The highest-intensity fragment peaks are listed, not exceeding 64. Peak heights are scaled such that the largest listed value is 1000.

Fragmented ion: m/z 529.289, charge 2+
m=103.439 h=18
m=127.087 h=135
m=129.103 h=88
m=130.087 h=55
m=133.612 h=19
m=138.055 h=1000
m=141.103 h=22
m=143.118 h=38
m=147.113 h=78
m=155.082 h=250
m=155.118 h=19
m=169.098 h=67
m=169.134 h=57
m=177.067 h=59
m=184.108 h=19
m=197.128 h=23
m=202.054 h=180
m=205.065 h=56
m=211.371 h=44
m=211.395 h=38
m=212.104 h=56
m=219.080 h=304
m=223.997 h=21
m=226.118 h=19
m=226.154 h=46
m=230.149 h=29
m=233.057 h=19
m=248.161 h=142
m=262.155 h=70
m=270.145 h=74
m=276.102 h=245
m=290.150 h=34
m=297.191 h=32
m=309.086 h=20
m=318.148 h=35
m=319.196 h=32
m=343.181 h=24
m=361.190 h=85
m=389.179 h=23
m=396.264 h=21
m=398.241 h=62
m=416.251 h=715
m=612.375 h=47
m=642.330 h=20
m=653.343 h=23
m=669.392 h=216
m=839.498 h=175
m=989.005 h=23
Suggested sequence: AM(ox)GIGPVPATK, probability 99%
Chemical formula: C46H80N12O14S; Calculated monoisotopic mass: 1056.5638 Da; Backbone bonds with an ion: 8 of 10; Measured neutral mass: 1056.563 Da; Residues whose order the peaks leave open: A1-M2, P6-V7
Fragment ions: 147.113 -> y1 | 248.161 -> y2 | 319.196 -> y3 | 416.251 -> y4 | 612.375 -> y6 | 669.392 -> y7 | 839.498 -> y9 | 219.080 -> b2 | 276.102 -> b3 | 642.330 -> b7 | 129.103 -> y1-H2O | 130.087 -> y1-NH3 | 230.149 -> y2-H2O | 398.241 -> y4-H2O | 155.082 -> b2-CH4SO | 212.104 -> b3-CH4SO | 141.103 -> int. PA-CO | 169.098 -> int. PA | 169.134 -> int. PV-CO | 197.128 -> int. PV | 205.065 -> int. M(ox)G | 270.145 -> int. PAT | 318.148 -> int. M(ox)GI

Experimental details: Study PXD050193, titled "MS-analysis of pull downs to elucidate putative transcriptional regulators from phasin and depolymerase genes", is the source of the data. Source species: Cupriavidus necator H16. Experimental condition: strain: Re2058/pCB113 (derived from H16); material: promoter pull-down eluate from crude protein extract; medium: mineral salts medium with canola oil and urea; treatment: promoter DNA pull-down. Cleaved with trypsin. MS/MS acquired on Q Exactive HF. Fragment peaks have been charge-reduced to 1+ wherever their charge could be determined.